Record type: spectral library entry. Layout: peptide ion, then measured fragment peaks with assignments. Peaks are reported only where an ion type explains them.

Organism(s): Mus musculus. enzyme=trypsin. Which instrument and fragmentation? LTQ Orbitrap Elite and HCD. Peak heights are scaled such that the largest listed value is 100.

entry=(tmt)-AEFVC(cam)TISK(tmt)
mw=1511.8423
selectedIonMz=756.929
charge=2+
ProductMz    height       annotation
======================================
120.081      8            imm F
230.170      100          whole tag
273.212      24           a1
301.205      7            b1
376.275      54           y1
402.256      5            a2
430.249      15           b2
463.309      6            y2
577.313      13           b3
836.427      5            b5
837.465      6            y5
937.469      7            b6
How sure: almost certain, 99%

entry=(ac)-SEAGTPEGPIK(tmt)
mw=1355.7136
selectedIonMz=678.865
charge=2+
ProductMz    height       annotation
======================================
102.055      13           a1
155.082      10           internal GP
159.076      11           internal GT
199.108      30           internal TP
227.101      17           internal PE
230.171      47           whole tag
241.082      80           b2-H2O
259.093      30           b2
284.126      13           internal PEG
312.118      10           b3-H2O
330.129      52           b3
376.275      81           y1
387.151      16           b4
489.361      18           y2
586.415      36           y3
643.434      100          y4
754.466      11           y5-H2O
772.480      27           y5
869.530      66           y6
How sure: almost certain, 99%

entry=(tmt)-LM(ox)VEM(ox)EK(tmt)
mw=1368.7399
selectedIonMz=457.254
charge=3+
ProductMz    height       annotation
======================================
102.055      17           imm E
230.170      50           whole tag
315.259      21           a1
343.254      100          b1
376.276      59           y1
426.292      46           b2-CH4SO
487.309      23           y2-H2O
490.290      85           b2
505.318      46           y2
525.363      17           b3-CH4SO
561.363      22           a3
588.356      32           y3-CH4SO
652.355      6            y3
654.401      13           b4-CH4SO
690.406      4            a4
717.397      6            y4-CH4SO
718.399      10           b4
How sure: almost certain, 99%

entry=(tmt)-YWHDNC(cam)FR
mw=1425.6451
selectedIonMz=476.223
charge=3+
ProductMz    height       annotation
======================================
110.072      100          imm H
120.081      22           imm F
133.043      12           imm C(cam)
136.076      12           imm Y
158.093      13           y1-NH3
159.092      40           imm W
175.119      35           y1
230.078      8            internal DN
230.170      75           whole tag
253.094      8            internal HD
275.082      7            internal NC(cam)
305.161      13           y2-NH3
322.185      23           y2
358.690      6            b3++
365.239      42           a1
390.108      8            internal DNC(cam)
393.234      79           b1
416.206      14           b4++
424.677      8            y6++
465.192      9            y3-NH3
482.218      15           y3
551.319      17           a2
579.232      10           y4-NH3
579.315      16           b2
596.262      47           y4
694.266      7            y5-NH3
711.289      43           y5
848.348      10           y6
How sure: almost certain, 99%